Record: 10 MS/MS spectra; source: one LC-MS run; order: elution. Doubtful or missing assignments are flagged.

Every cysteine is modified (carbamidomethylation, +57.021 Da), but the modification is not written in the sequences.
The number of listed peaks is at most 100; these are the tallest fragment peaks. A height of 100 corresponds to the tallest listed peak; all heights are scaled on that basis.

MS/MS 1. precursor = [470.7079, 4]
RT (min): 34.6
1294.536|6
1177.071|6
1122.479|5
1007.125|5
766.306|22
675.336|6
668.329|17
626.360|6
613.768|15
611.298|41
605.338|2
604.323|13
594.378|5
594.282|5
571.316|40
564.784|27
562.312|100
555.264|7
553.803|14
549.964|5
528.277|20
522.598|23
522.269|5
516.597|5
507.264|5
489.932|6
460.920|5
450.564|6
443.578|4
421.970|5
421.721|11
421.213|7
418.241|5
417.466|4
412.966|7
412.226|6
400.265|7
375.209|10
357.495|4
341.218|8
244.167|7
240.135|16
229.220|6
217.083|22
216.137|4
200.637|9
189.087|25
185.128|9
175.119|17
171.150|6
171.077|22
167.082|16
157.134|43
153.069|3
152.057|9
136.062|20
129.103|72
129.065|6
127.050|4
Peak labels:
ion	m/z
y1 +R	175.119
y3 +PK	400.265
y3 2+	200.637
b2 +TD	217.083
y10-H3PO4 2+	611.298
y11-H3PO4 2+	675.336
a2	189.087
Peptide call: TDSEKPFRGS[Phospho]QS[Phospho]PKR
Probability: 0.65
Other possibilities: TDS[Phospho]EKPFRGSQS[Phospho]PKR, probability 0.15; another sequence or form, probability 0.20
Too few site-determining ions to place the modification firmly.
Protein match: Thyroid hormone receptor-associated protein 3 (THRAP3, Q9Y2W1)

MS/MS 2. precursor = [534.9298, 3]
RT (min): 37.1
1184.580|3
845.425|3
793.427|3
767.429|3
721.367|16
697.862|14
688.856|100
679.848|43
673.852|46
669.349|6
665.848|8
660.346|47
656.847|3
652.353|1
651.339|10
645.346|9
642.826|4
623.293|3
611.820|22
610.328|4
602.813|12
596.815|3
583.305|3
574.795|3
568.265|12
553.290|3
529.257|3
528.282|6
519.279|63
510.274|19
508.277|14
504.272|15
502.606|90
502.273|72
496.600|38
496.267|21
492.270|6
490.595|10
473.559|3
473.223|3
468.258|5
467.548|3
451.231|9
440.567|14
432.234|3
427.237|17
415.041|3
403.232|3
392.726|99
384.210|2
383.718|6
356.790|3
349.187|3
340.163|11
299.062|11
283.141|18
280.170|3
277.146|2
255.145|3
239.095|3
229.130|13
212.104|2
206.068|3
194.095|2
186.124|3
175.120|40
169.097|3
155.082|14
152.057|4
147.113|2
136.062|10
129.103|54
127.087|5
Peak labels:
ion	m/z
y1 +R	175.120
y3 +LD	403.232
y4 2+ +R	280.170
y6 2+ +PQ	392.726
y9 2+ +PSS[Phospho]	568.265
y12 3+ +PGQ	473.223
b2 +KG	186.124
b5 +PGQ	468.258
y6-H2O 2+	383.718
y6-NH3 2+	384.210
y7-H3PO4 2+	427.237
y9-H3PO4 2+	519.279
y10-H3PO4 2+	583.305
y10-H2O 2+	623.293
y11-H3PO4 2+	611.820
y12-H3PO4 2+	660.346
y13-H3PO4 2+	688.856
b2-NH3	169.097
b5-NH3	451.231
b8-H3PO4	721.367
b13-H3PO4 2+	665.848
parent-H3PO4 3+	502.273
parent-NH3 3+	529.257
int GP-CO	127.087
int GP	155.082
int GPG	212.104
int PGQ	283.141
int GPGQ	340.163
y12 3+ isotope	473.559
parent-H3PO4 3+ isotope	502.606
Peptide call: KGPGQPSS[Phospho]PQRLDR
Probability: 0.98
Other possibilities: none found
Monoisotopic mass: 1601.7675 Da
Intensity explained: 61%
Backbone bonds with an ion: 6 of 13
Protein match: CD2 antigen cytoplasmic tail-binding protein 2 (CD2BP2, O95400)

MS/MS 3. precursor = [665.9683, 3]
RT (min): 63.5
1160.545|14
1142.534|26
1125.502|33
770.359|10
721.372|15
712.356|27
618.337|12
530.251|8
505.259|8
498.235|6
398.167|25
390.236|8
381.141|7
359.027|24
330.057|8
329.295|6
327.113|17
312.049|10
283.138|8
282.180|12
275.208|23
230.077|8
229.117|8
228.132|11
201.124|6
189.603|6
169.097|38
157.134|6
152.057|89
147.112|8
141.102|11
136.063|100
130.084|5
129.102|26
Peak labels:
ion	m/z
y1 +K	147.112
y2 +K	275.208
y3 +D	390.236
y4 +D	505.259
y5 +L	618.337
y13 2+	770.359
b3 +GGI	228.132
y1-H2O	129.102
y1-NH3	130.084
y9-H3PO4 2+	530.251
y10-H3PO4	1160.545
y13-H3PO4 2+	721.372
Peptide call: GGIDNPAITS[Phospho]DQELDDKK
Probability: 0.95
Other possibilities: GGIDNPAIT[Phospho]SDQELDDKK, probability 0.05
Too few site-determining ions to place the modification firmly.
Monoisotopic mass: 1994.8834 Da
Intensity explained: 24%
Backbone bonds with an ion: 7 of 17
Protein match: Rho GTPase-activating protein 5 (ARHGAP5, Q13017)

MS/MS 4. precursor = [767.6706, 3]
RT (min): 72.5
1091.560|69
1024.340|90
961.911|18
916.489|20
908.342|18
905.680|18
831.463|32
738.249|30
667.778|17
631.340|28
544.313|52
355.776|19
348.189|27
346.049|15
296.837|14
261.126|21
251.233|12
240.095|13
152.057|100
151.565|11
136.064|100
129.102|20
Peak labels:
ion	m/z
y3 +SNK	348.189
y5 +PV	544.313
y6 +S	631.340
y8 +SL	831.463
b6	738.249
b9 +GND	1024.340
y1-H2O	129.102
int PY	261.126
Peptide call: RSS[Phospho]PDDGNDVSPYSLSPVSNK
Probability: 0.75
Other possibilities: RS[Phospho]SPDDGNDVSPYSLSPVSNK, probability 0.15
Too few site-determining ions to place the modification firmly.
Protein match: Fizzy-related protein homolog (FZR1, Q9UM11)

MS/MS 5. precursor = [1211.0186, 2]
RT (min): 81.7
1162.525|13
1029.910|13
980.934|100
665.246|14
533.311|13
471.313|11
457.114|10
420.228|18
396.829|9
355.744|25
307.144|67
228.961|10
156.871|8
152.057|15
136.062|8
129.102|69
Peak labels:
ion	m/z
y2 +CK	307.144
y3 +I	420.228
y4 +L	533.311
y17 2+	1029.910
y1-H2O	129.102
y17-H3PO4 2+	980.934
Peptide call: FSKPPEDDDANS[Phospho]YENVLICK
Probability: 0.55
Other possibilities: another sequence or form, probability 0.45

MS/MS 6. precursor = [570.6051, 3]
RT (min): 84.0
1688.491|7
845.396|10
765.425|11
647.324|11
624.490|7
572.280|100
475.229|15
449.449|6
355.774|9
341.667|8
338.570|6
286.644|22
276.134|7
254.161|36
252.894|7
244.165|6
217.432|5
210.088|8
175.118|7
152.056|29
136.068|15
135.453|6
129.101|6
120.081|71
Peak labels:
ion	m/z
y1 +R	175.118
y4 +GNE	475.229
y5 +P	572.280
y5 2+	286.644
b2 +RP	254.161
b5 +S[Phospho]LL	647.324
y6-H2O 2+	341.667
b7-H3PO4	765.425
b7-H2O	845.396
int FQ	276.134
imm F	120.081
Peptide call: RPS[Phospho]LLSEFQPGNER
Probability: 0.80
Other possibilities: RPSLLS[Phospho]EFQPGNER, probability 0.10
Too few site-determining ions to place the modification firmly.
Protein match: Nuclear receptor corepressor 2 (NCOR2, Q9Y618)

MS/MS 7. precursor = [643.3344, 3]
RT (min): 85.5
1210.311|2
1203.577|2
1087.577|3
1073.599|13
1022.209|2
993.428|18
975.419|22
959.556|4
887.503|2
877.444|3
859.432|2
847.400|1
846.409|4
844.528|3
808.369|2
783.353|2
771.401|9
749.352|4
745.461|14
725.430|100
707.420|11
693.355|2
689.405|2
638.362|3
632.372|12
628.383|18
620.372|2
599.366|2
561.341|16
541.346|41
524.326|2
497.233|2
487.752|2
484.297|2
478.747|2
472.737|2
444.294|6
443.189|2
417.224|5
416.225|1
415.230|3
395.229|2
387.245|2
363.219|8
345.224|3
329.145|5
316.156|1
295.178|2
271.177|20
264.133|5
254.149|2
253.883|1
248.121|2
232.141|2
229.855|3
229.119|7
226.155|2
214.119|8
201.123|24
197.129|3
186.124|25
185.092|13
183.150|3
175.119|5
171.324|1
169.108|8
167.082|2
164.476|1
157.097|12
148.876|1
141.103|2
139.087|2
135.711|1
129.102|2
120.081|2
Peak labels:
ion	m/z
y1 +R	175.119
y2 +G	232.141
y3 +L	345.224
y4 +V	444.294
y5 +P	541.346
y5 2+	271.177
y6 +S	628.383
y7 +P	725.430
y7 2+	363.219
b2 +DL	229.119
b9	993.428
b11 +PI	1203.577
b17 2+	877.444
y5-NH3	524.326
y7-H2O	707.420
b9-H2O	975.419
a2	201.123
int PS-CO	157.097
int PS-H2O	167.082
int PS	185.092
int PV	197.129
int PK	226.155
int PSPI	395.229
Peptide call: DLSTS[Phospho]PKPSPIPSPVLGR
Probability: 0.65
Other possibilities: DLST[Phospho]SPKPSPIPSPVLGR, probability 0.20; DLS[Phospho]TSPKPSPIPSPVLGR, probability 0.05; DLSTSPKPS[Phospho]PIPSPVLGR, probability 0.05
Too few site-determining ions to place the modification firmly.
Protein match: EH domain-binding protein 1 (EHBP1, Q8NDI1)

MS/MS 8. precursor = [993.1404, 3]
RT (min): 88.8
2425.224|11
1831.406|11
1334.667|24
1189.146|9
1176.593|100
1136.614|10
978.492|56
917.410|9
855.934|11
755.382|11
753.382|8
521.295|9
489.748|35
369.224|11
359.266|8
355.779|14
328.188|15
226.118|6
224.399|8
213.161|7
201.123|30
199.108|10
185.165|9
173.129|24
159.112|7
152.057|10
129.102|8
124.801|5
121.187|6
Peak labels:
ion	m/z
y5	521.295
y7 +TM	753.382
y9 +PQ	978.492
y9 2+	489.748
y11 +PT	1176.593
y13 +GT	1334.667
b2 +LS	201.123
y1-H2O	129.102
a2	173.129
int PT	199.108
int PQ	226.118
Peptide call: LSVGS[Phospho]VTSRPST[Phospho]PTLGTPTPQTMSVSTK
Probability: 0.10
Other possibilities: LSVGSVTSRPS[Phospho]T[Phospho]PTLGTPTPQTMSVSTK, probability 0.05; LSVGSVTS[Phospho]RPST[Phospho]PTLGTPTPQTMSVSTK, probability 0.05; LSVGS[Phospho]VTSRPS[Phospho]TPTLGTPTPQTMSVSTK, probability 0.05; another sequence or form, probability 0.75
Too few site-determining ions to place the modification firmly.

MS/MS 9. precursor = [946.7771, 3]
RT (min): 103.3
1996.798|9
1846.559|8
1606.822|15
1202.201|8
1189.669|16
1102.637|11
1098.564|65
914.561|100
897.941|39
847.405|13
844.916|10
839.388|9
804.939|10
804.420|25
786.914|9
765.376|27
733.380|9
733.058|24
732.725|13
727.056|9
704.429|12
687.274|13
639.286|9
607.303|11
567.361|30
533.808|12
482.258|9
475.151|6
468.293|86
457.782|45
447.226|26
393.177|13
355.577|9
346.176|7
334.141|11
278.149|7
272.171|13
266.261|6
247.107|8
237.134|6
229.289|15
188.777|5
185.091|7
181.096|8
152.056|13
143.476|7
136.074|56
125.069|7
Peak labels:
ion	m/z
y2 +PR	272.171
y4 +PV	468.293
y5 +V	567.361
y8 +PLH	914.561
y8 2+	457.782
y10 +ST	1102.637
y11 +S	1189.669
b3-H2O	346.176
b4-H3PO4	447.226
int PS	185.091
int HV	237.134
int PPES[Phospho]PV	687.274
imm Y	136.074
Peptide call: ISYT[Phospho]PPES[Phospho]PVPSYASSTPLHVPVPR
Probability: 0.55
Other possibilities: IS[Phospho]YTPPES[Phospho]PVPSYASSTPLHVPVPR, probability 0.30; another sequence or form, probability 0.15
Too few site-determining ions to place the modification firmly.
Protein match: Transcription factor ETV6 (ETV6, P41212)

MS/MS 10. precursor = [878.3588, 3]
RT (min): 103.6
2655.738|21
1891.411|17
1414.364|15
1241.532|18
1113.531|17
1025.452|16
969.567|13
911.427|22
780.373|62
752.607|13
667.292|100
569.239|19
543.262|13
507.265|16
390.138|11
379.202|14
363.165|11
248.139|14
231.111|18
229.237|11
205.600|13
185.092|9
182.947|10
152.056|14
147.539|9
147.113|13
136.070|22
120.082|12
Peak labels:
ion	m/z
y1 +K	147.113
y3 +TM	379.202
y4 +Q	507.265
y5 +C	667.292
y6 +I	780.373
y7 +M	911.427
y8 +N	1025.452
y10 +ES	1241.532
b3 +QFS	363.165
a2	248.139
int SP	185.092
imm F	120.082
Peptide call: QFSPS[Phospho]GYLSDTEESNMICQTMK
Probability: 0.35
Other possibilities: QFSPSGYLS[Phospho]DTEESNMICQTMK, probability 0.35; QFSPSGYLSDT[Phospho]EESNMICQTMK, probability 0.10; QFSPSGY[Phospho]LSDTEESNMICQTMK, probability 0.05; another sequence or form, probability 0.15
Too few site-determining ions to place the modification firmly.
Protein match: Centrosomal protein of 152 kDa (CEP152, O94986)

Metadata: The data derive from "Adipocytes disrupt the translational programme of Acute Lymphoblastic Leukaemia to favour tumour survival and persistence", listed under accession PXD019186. Source species: Homo sapiens. The study asks how bone marrow adipocytes change the signalling of acute lymphoblastic leukaemia cells. Nalm-6 cells were co-cultured with 3T3-L1 adipocytes or pre-adipocytes for 24 or 72 h, then profiled by label-free phosphoproteomics. There were two biological replicates per condition, each injected twice. Sample conditions: strain: Nalm-6; material: leukaemia cells isolated from co-culture; health: acute lymphoblastic leukaemia; medium: RPMI 1640 with 10% FBS; extract: phosphopeptides (TiO2 enrichment). Digest: trypsin. The instrument was Q Exactive.